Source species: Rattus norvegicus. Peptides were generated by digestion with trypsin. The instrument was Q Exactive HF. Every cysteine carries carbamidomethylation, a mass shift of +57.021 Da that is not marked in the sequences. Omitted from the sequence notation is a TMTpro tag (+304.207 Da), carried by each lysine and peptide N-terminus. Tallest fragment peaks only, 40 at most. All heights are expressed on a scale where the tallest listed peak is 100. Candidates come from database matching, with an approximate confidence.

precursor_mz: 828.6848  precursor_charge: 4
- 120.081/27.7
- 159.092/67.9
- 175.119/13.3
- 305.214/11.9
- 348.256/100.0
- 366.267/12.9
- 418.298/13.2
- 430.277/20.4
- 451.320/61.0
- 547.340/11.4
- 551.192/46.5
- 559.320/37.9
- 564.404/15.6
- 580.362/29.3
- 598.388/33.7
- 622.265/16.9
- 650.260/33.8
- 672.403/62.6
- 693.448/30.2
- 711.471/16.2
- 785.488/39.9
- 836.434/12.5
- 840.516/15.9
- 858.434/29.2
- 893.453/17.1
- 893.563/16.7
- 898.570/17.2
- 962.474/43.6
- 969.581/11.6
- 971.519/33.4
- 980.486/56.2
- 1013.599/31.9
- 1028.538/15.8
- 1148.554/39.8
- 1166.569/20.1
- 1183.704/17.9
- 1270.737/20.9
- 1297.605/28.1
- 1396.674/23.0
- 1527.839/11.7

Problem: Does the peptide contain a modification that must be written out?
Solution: No, none.

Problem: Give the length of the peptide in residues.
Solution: 27 residues.

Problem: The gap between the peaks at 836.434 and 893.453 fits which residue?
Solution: Gap 57.019: glycine (G), residue mass 57.021.

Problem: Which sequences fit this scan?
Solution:
1) LESSDGSWMVQFLEQSGLDLLLEALAR | 0.99

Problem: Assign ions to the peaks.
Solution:
- y(1), 175.119
- y(4), 430.277
- y(5), 559.320
- y(6), 672.403
- y(7), 785.488
- y(8), 898.570
- y(9), 1013.599
- y(11), 1183.704
- y(12), 1270.737
- y(14), 1527.839
- b(1), 418.298
- b(2), 547.340
- b(5), 836.434
- b(6), 893.453
- b(7), 980.486
- b(8), 1166.569
- b(9), 1297.605
- b(10), 1396.674
- b(7)-H2O, 962.474
- b(8)-H2O, 1148.554
- F immonium, 120.081
- W immonium, 159.092
- intact tag, 305.214

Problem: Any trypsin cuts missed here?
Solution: No, none.

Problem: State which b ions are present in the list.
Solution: b1, b2, b5, b6, b7, b8, b9 and b10.